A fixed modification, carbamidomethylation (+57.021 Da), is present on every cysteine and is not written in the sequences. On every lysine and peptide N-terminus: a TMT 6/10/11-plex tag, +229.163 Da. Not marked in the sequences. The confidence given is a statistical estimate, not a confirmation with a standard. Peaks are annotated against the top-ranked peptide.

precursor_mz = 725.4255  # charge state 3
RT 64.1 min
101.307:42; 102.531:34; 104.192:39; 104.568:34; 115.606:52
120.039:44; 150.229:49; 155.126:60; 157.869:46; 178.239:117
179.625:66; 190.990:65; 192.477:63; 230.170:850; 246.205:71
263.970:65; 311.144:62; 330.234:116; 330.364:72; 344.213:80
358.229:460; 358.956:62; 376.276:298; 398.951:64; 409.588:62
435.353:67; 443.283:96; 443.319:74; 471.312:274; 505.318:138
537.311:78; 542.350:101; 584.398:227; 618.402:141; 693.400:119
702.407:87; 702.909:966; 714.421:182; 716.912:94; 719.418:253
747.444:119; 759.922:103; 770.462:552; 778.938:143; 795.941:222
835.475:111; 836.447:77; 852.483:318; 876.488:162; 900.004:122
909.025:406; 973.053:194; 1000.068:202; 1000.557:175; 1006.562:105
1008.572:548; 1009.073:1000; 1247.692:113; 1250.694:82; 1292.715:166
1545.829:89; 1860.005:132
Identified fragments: 376.28 y1 +K; 505.32 y2 +E; 618.40 y3 +L; 747.44 y4 +E; 876.49 y5 +E; 702.91 y8++ +GNK; 795.94 y10++ +AD; 852.48 y11++ +I; 909.03 y12++ +L; 358.23 b1 +Q; 471.31 b2 +L; 584.40 b3 +I; 770.46 b5 +AD; 714.42 b9++; 778.94 b10++ +E; 835.48 b11++ +L; 900.00 b12++ +E; 330.23 a1; 443.32 a2; 719.42 parent-H2O+++; 230.17 tag ion
Candidate: QLIADGNKEELEK (firm, 99%)
Chemical formula: C87[13C]12H167N20[15N]3O30
Theoretical neutral mass: 2173.2563 Da
Mass error: -0.7 ppm
From protein: Phosphoglucomutase 2 (PGM2, A0ABI7YVM4)
Taxon: Felis catus
Observed mass: 2173.255 Da
Residues whose order the peaks leave open: A4-D5, G6-K8

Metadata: Organism(s): Felis catus. Proteolysis was carried out with trypsin. Acquired on Orbitrap Fusion Lumos.